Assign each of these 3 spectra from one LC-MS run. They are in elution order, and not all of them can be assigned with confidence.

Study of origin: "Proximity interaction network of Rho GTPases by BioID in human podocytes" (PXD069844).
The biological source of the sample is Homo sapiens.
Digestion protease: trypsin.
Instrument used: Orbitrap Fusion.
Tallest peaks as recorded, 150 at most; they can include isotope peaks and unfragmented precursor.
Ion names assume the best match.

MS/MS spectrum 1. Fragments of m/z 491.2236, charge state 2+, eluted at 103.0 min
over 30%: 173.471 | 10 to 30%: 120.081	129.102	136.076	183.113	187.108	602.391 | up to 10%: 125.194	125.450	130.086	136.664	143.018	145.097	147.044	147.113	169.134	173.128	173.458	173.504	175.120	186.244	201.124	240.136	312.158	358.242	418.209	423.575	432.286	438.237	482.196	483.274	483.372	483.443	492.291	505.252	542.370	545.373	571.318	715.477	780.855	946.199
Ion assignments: none made
Candidate: no peptide assigned
Precursor neutral mass: 980.433 Da

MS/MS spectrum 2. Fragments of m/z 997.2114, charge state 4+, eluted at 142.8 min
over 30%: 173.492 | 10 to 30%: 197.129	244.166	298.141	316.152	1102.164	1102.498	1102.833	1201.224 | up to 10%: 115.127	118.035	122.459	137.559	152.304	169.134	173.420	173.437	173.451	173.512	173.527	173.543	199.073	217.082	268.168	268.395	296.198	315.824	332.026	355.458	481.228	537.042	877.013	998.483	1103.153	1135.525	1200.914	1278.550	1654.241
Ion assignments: none made
Candidate: no reliable match
Precursor neutral mass: 3984.816 Da

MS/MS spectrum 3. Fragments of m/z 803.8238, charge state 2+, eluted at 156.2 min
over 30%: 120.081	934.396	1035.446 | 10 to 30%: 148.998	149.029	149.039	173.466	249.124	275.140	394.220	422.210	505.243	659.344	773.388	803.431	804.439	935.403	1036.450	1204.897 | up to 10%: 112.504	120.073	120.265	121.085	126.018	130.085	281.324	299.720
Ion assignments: none made
Candidate: no confident match
Precursor neutral mass: 1605.633 Da